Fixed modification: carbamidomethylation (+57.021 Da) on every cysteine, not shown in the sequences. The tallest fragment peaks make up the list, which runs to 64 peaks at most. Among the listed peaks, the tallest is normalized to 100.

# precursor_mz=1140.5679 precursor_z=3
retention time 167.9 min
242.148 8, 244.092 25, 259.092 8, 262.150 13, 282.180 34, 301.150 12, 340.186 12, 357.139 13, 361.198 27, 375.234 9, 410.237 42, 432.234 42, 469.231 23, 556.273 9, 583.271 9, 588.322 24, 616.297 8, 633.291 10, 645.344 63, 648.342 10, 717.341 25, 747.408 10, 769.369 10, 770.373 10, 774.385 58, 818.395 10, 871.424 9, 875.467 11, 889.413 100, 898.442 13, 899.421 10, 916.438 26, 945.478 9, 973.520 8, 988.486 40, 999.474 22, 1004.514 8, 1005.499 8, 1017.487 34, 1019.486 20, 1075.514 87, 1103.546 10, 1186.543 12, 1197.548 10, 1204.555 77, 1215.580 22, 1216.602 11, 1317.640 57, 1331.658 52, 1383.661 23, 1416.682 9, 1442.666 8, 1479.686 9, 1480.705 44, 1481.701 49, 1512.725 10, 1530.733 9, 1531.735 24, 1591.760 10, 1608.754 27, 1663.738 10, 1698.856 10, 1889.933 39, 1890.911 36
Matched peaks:
mz,ion
361.198,y2
432.234,y3
588.322,y5
645.344,y6
774.385,y7
889.413,y8
988.486,y9
1075.514,y10
1204.555,y11
1317.640,y12
1480.705,y13
1608.754,y14
1889.933,y17
945.478,y17++
301.150,b3
769.369,b7
916.438,b8
1017.487,b9
1215.580,b11
1383.661,b13
1530.733,b14
1186.543,y11-H2O
899.421,b8-NH3
999.474,b9-H2O
1512.725,b14-H2O
242.148,int. LQ
244.092,int. EGG
259.092,int. EE
282.180,int. PAL
340.186,int. PIE
410.237,int. PALQ
469.231,int. PIEE
616.297,int. PIEEF
717.341,int. PIEEFT
1481.701,y13 iso1
Leading candidate: AQTPIEEFTPTPAFPALQYLESVDEGGVAWR
Assignment confidence: 99%
Modifications: none | Formula: C157H231N37O49 | Mass error: +2.8 ppm | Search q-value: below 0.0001 | Protein: SH3 and multiple ankyrin repeat domains protein 1 (Shank1, D3YZU1) | Protein's organism: Mus musculus

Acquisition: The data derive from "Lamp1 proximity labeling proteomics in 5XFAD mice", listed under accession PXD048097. The sample analysed here came from Mus musculus. Sample details: treatment: proximity labeling with Lamp1 bait. Digestion: trypsin. Instrument: Q Exactive (fragmentation by HCD).